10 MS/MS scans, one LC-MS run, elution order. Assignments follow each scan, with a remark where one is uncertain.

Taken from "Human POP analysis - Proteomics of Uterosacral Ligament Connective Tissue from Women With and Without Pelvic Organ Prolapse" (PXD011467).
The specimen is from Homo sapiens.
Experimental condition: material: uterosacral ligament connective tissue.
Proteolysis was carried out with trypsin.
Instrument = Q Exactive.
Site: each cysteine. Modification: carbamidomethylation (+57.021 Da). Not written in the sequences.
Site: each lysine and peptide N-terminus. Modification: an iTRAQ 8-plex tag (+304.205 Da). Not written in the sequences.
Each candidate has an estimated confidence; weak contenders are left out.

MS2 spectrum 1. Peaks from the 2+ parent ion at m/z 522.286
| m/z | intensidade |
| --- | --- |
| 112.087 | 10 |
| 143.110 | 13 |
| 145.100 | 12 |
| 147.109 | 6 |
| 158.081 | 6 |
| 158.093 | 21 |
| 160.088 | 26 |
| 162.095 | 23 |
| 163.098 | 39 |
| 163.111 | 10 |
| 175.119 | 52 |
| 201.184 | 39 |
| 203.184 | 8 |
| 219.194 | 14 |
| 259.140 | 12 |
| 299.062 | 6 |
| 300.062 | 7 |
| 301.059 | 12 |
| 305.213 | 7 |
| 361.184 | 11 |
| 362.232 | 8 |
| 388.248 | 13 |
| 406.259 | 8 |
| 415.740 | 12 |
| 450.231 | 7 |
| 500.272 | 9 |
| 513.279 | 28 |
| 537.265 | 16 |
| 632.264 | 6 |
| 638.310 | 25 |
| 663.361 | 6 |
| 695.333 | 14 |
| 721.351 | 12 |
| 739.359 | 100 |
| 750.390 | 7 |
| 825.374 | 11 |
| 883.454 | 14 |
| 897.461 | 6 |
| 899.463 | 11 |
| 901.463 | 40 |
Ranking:
1) TTSSSTR (prob. 0.99)
Molecular formula: C34[13C]7H74N13[15N]O17
Matched peaks: {"112.09": "R-NH3 immonium", "158.09": "y1-NH3", "175.12": "y1", "259.14": "y2-NH3", "305.21": "whole tag", "406.26": "b1", "450.23": "y4", "513.28": "precursor-H2O(2+)", "537.27": "y5", "638.31": "y6", "663.36": "b4-H2O", "750.39": "b5-H2O"}

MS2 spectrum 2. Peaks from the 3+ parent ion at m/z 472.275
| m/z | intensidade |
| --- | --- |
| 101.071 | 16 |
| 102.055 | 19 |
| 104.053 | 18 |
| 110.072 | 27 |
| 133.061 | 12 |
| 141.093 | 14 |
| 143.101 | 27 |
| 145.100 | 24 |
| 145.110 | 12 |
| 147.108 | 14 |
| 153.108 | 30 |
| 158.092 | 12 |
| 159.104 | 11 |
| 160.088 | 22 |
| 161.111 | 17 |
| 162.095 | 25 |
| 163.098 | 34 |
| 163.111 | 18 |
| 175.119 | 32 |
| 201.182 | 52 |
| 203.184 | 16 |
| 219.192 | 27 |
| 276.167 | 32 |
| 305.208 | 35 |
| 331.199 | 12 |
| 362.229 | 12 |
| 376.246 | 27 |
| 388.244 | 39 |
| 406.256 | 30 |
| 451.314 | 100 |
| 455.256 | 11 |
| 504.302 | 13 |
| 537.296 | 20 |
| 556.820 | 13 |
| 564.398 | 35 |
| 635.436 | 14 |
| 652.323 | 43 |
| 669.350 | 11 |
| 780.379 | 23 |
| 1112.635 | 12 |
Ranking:
1) TMDQALK (prob. 0.99)
Molecular formula: C47[13C]14H107N15[15N]2O18S
Matched peaks: {"101.07": "Q immonium", "104.05": "M immonium", "305.21": "whole tag", "406.26": "b1", "451.31": "y1", "537.30": "b2", "564.40": "y2", "635.44": "y3", "652.32": "b3", "780.38": "b4"}

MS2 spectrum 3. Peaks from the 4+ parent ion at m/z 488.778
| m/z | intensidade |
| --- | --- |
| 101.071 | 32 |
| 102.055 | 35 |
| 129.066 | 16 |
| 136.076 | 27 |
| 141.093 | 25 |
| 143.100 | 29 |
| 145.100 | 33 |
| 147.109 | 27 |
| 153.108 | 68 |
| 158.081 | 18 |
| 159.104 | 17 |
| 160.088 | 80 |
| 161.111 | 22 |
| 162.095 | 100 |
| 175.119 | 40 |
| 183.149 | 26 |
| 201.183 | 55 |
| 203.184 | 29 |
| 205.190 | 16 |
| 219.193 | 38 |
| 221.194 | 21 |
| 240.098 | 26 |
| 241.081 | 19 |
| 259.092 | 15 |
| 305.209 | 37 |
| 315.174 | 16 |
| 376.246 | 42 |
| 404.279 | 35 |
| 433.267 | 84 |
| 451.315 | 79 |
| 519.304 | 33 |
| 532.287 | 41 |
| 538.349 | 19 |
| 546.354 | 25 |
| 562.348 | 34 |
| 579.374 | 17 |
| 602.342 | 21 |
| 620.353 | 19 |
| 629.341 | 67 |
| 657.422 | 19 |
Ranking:
1) QLEEEQQALQK (prob. 0.90)
Molecular formula: C70[13C]14H142N22[15N]2O28
From protein: Tropomyosin beta chain (TPM2, P07951)
Organism: Homo sapiens
Matched peaks: {"101.07": "Q immonium", "102.06": "E immonium", "433.27": "b1", "451.32": "y1", "546.35": "b2", "562.35": "y2-NH3", "579.37": "y2"}

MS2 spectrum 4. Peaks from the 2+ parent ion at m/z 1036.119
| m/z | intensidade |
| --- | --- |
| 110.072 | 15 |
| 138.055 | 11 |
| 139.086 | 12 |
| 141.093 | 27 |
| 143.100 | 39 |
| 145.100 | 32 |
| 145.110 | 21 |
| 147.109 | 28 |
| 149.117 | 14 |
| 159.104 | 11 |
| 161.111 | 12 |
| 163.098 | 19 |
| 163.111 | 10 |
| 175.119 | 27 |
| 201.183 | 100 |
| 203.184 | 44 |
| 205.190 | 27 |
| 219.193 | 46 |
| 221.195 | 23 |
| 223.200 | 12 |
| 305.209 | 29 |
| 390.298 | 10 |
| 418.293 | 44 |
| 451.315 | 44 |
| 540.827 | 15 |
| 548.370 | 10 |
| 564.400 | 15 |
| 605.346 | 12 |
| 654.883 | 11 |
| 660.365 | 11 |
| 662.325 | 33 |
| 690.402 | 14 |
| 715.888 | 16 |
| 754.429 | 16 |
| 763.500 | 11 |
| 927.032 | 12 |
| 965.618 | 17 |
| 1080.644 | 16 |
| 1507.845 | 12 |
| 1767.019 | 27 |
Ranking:
1) LKDDEVAQLK (prob. 0.90)
Molecular formula: C71[13C]21H159N22[15N]3O27
From protein: L-lactate dehydrogenase B chain (LDHB, P07195)
Organism: Homo sapiens
Matched peaks: {"305.21": "whole tag", "390.30": "a1", "418.29": "b1", "451.32": "y1", "564.40": "y2", "605.35": "b5(2+)", "654.88": "b6(2+)", "690.40": "b7(2+)", "754.43": "b8(2+)", "763.50": "y4", "965.62": "b3", "1080.64": "b4", "1507.85": "b8"}

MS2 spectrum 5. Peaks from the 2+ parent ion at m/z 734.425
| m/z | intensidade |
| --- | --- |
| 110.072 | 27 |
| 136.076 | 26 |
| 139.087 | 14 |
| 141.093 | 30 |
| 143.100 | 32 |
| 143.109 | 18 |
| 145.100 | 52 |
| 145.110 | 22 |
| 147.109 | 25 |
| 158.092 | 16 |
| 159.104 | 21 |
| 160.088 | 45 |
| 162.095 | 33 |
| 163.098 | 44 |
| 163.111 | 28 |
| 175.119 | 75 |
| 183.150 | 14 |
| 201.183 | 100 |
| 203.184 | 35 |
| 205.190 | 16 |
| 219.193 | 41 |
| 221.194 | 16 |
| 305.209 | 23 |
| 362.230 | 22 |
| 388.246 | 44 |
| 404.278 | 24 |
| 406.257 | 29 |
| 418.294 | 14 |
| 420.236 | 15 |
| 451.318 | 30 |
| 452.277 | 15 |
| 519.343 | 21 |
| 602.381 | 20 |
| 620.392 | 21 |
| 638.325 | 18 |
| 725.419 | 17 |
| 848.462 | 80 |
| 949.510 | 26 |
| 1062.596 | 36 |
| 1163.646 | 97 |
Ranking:
1) TLTPISAAYAR (prob. 0.99)
Molecular formula: C59[13C]7H110N17[15N]O19
From protein: Bifunctional purine biosynthesis protein ATIC (ATIC, P31939)
Organism: Homo sapiens
Matched peaks: {"136.08": "Y immonium", "158.09": "y1-NH3", "175.12": "y1", "406.26": "b1", "519.34": "b2", "602.38": "b3-H2O", "620.39": "b3", "638.33": "y6", "725.42": "precursor-H2O(2+)", "848.46": "y8", "949.51": "y9", "1062.60": "y10"}

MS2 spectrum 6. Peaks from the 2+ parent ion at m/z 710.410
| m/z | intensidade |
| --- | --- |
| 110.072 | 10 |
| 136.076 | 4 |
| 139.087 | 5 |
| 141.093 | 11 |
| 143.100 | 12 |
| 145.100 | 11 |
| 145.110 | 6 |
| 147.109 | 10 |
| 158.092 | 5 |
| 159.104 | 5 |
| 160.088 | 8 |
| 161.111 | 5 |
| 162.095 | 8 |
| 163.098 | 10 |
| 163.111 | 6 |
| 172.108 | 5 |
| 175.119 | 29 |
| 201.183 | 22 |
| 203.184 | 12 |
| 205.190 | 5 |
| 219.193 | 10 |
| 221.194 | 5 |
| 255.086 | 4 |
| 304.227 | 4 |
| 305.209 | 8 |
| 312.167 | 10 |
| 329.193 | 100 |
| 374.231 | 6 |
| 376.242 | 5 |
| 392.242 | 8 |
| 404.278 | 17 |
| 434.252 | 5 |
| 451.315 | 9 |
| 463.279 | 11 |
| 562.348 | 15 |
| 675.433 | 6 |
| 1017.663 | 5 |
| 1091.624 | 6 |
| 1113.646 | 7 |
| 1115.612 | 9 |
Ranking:
1) SAVITSLDPGR (prob. 0.99)
Molecular formula: C54[13C]7H106N17[15N]O20
From protein: Tenascin-X (TNXB, P22105)
Organism: Homo sapiens
Matched peaks: {"158.09": "y1-NH3", "175.12": "y1", "312.17": "y3-NH3", "329.19": "y3", "392.24": "b1", "463.28": "b2", "562.35": "b3", "675.43": "b4", "1091.62": "b8"}

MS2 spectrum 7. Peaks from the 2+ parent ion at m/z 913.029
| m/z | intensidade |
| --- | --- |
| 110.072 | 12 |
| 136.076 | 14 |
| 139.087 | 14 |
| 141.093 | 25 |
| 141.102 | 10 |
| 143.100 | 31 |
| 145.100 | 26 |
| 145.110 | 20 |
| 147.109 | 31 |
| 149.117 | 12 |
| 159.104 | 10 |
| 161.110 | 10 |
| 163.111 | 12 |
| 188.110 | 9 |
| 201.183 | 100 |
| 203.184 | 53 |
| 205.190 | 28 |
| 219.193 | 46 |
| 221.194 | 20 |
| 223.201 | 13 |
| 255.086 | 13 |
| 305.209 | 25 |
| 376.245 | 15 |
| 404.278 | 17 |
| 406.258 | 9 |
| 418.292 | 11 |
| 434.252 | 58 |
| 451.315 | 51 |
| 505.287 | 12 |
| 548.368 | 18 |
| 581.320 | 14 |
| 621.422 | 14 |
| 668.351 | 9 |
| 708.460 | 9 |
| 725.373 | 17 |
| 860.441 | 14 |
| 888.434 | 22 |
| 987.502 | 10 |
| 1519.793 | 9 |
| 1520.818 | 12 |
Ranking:
1) AEITDAEGLGLK (prob. 0.65)
2) EARGRGDASGLK (prob. 0.15)
Matched peaks (top candidate): {"376.25": "b1", "451.32": "y1", "505.29": "b2", "621.42": "y3"}

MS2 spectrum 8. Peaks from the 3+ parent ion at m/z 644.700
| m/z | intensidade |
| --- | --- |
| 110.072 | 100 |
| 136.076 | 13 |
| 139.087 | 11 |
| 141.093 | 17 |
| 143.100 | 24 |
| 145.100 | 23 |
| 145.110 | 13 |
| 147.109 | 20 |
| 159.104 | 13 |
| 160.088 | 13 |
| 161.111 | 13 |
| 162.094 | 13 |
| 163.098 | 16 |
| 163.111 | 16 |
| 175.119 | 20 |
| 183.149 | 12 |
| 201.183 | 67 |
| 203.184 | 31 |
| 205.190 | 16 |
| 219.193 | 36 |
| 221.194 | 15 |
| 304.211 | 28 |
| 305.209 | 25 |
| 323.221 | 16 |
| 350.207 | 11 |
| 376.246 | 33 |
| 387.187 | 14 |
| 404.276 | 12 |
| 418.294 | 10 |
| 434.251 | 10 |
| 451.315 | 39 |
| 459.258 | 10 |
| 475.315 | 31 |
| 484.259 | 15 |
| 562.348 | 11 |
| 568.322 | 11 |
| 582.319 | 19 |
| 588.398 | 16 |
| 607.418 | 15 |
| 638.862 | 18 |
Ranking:
1) AVLFCLSDDKR (prob. 0.99)
Molecular formula: C71[13C]14H142N22[15N]2O24S
From protein: Cofilin-2 (CFL2, Q9Y281)
Organism: Homo sapiens
Matched peaks: {"175.12": "y1", "304.21": "y2(2+)", "305.21": "whole tag", "376.25": "b1", "475.32": "b2", "588.40": "b3", "607.42": "y2"}

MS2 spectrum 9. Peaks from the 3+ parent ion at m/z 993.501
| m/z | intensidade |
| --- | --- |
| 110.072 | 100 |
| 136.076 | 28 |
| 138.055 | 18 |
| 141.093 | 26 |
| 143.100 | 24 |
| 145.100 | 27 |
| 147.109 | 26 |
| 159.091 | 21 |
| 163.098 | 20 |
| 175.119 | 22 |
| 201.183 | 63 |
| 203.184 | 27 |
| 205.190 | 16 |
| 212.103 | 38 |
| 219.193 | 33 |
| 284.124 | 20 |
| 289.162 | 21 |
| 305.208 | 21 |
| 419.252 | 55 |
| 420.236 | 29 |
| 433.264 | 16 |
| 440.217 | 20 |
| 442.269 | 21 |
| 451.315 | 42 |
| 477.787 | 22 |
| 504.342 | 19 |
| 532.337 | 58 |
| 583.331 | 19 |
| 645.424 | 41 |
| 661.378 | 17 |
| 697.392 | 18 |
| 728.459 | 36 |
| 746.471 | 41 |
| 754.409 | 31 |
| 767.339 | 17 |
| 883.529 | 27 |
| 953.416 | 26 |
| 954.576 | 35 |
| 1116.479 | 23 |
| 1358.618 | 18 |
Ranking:
1) NIITHAPNLDNIELYWNSYNNR (prob. 0.99)
Molecular formula: C126[13C]7H200N37[15N]O40
From protein: Protein NDRG2 (NDRG2, Q9UN36)
Organism: Homo sapiens
Matched peaks: {"110.07": "H immonium", "136.08": "Y immonium", "159.09": "W immonium", "175.12": "y1", "212.10": "internal PN", "289.16": "y2", "419.25": "b1", "433.26": "b5-H2O(2+)", "442.27": "b5(2+)", "477.79": "b6(2+)", "504.34": "a2", "532.34": "b2", "583.33": "b8(2+)", "645.42": "b3", "697.39": "b10(2+)", "728.46": "b4-H2O", "746.47": "b4", "754.41": "b11(2+)", "767.34": "y6", "883.53": "b5", "953.42": "y7", "954.58": "b6", "1116.48": "y8", "1358.62": "y10"}

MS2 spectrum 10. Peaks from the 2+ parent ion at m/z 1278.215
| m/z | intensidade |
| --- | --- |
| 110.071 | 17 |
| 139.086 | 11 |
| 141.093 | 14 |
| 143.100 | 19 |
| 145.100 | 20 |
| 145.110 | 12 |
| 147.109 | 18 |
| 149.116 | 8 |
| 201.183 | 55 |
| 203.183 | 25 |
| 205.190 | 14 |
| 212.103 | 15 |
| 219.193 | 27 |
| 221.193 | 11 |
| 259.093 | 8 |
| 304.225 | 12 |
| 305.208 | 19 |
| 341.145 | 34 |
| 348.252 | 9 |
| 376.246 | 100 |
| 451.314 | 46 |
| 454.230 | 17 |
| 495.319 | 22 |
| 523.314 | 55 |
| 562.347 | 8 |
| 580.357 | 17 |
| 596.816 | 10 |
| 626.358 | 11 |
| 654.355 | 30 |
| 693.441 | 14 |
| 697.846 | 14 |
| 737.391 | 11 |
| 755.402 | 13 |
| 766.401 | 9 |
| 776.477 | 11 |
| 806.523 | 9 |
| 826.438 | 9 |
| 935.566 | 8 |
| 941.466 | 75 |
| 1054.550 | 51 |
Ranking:
1) AFMTADLPNELIELLEK (prob. 0.99)
Molecular formula: C102[13C]14H191N25[15N]2O34S
Matched peaks: {"212.10": "internal PN", "305.21": "whole tag", "341.15": "internal PNE", "348.25": "a1", "376.25": "b1", "451.31": "y1", "454.23": "internal LPNE", "495.32": "a2", "523.31": "b2", "562.35": "y2-H2O", "580.36": "y2", "626.36": "a3", "654.36": "b3", "693.44": "y3", "737.39": "b4-H2O", "755.40": "b4", "806.52": "y4", "826.44": "b5", "935.57": "y5", "941.47": "b6", "1054.55": "b7"}